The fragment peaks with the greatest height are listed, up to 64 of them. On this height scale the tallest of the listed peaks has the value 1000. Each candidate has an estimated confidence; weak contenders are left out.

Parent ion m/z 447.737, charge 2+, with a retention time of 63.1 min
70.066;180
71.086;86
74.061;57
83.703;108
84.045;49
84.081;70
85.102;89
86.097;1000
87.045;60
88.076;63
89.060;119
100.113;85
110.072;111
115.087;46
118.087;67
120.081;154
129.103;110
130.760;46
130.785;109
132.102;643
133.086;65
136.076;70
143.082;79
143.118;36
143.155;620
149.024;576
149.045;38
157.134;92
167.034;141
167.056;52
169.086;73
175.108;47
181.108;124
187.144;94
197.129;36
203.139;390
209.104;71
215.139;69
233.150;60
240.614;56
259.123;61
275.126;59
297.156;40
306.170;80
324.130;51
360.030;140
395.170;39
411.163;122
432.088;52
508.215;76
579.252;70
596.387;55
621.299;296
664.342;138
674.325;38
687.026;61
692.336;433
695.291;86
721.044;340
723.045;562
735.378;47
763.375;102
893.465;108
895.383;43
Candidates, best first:
* AHDSPLAAL: firm, 99%
Modified residues: none | Molecular formula: C39H63N11O13 | Calculated mass: 893.4607 Da | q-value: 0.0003 | Protein: WD repeat domain phosphoinositide-interacting protein 2 (WIPI2, Q9Y4P8) | Position in protein: 200-208 | Organism: Homo sapiens | Observed mass: 893.459 Da | Stretches of unproven order: A1-H2
Fragment assignments:
132.102	y_1
203.139	y_2
209.104	b_2
324.130	b_3
411.163	b_4
508.215	b_5
621.299	b_6
692.336	b_7
763.375	b_8
674.325	b_7-18
181.108	a_2
664.342	a_7
735.378	a_8
70.066	immonium P
86.097	immonium L/I
110.072	immonium H

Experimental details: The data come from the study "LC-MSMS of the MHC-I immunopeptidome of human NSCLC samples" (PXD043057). The sample was taken from Homo sapiens. Conditions of this sample: material: lung tumor tissue; clinical group: non-small cell lung carcinoma; extract: MHC class I immunoprecipitation (W6/32), eluted peptides. Measurement was carried out with no protease digestion. Instrument | orbitrap.